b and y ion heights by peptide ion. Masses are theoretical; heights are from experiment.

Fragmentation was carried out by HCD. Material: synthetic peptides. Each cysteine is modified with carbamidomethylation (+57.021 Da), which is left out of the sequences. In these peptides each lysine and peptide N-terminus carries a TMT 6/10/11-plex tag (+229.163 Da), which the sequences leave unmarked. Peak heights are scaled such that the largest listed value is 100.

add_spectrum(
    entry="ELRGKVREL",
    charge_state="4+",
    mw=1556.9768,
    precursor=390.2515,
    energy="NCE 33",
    ms2=[(132.102,6,"y_1"),(314.703,6,"b_3^2"),(343.213,3,"b_4^2"),(348.231,10,"b_5^3"),(359.213,96,"b_1"),(362.903,95,"y_7^3"),(381.253,17,"b_6^3"),(400.598,100,"y_8^3"),(417.246,4,"y_3"),(433.287,3,"b_7^3"),(437.290,5,"y_5^2"),(465.800,45,"y_6^2"),(472.297,11,"b_2"),(476.301,2,"b_8^3"),(516.314,6,"y_4"),(521.842,4,"b_5^2")]
)

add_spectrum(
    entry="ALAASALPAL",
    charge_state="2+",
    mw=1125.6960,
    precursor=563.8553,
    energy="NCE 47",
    ms2=[(132.102,7,"y_1"),(203.139,16,"y_2"),(300.192,30,"y_3"),(301.207,42,"b_1"),(414.291,48,"b_2"),(485.328,64,"b_3"),(556.366,68,"b_4"),(643.398,100,"b_5"),(714.435,30,"b_6"),(827.519,4,"b_7")]
)

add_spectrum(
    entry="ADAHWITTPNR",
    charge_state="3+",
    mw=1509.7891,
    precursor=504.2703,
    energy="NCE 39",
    ms2=[(175.119,14,"y_1"),(289.162,1,"y_2"),(301.207,5,"b_1"),(312.669,33,"b_4^2"),(386.215,17,"y_3"),(405.708,18,"b_5^2"),(416.234,71,"b_2"),(444.240,2,"y_7^2"),(462.250,3,"b_6^2"),(487.262,100,"y_4"),(512.770,2,"y_8^2"),(588.310,66,"y_5"),(624.330,76,"b_4"),(701.394,47,"y_6"),(810.410,1,"b_5"),(887.473,20,"y_7")]
)

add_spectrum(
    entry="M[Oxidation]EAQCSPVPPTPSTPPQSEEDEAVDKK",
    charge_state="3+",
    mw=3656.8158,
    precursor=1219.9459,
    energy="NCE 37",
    ms2=[(367.270,24,"y_2^2"),(376.276,14,"y_1"),(377.206,6,"b_1"),(424.784,2,"y_3^2"),(506.248,9,"b_2"),(509.837,5,"y_5^2"),(574.358,13,"y_6^2"),(577.285,13,"b_3"),(631.871,6,"y_7^2"),(696.393,2,"y_8^2"),(705.344,16,"b_4"),(733.534,54,"y_2"),(804.430,4,"y_10^2"),(848.561,15,"y_3"),(865.375,14,"b_5"),(868.459,4,"y_11^2"),(916.986,24,"y_12^2"),(947.629,7,"y_4"),(952.407,31,"b_6"),(965.512,100,"y_13^2"),(1016.036,4,"y_14^2"),(1018.666,9,"y_5"),(1049.459,3,"b_7"),(1108.078,16,"y_16^2"),(1147.709,13,"y_6"),(1148.528,48,"b_8"),(1207.129,2,"y_18^2"),(1255.655,29,"y_19^2"),(1262.736,7,"y_7"),(1391.778,5,"y_8"),(1520.821,3,"y_9"),(1607.853,3,"y_10"),(1832.964,2,"y_12"),(1930.017,4,"y_13")]
)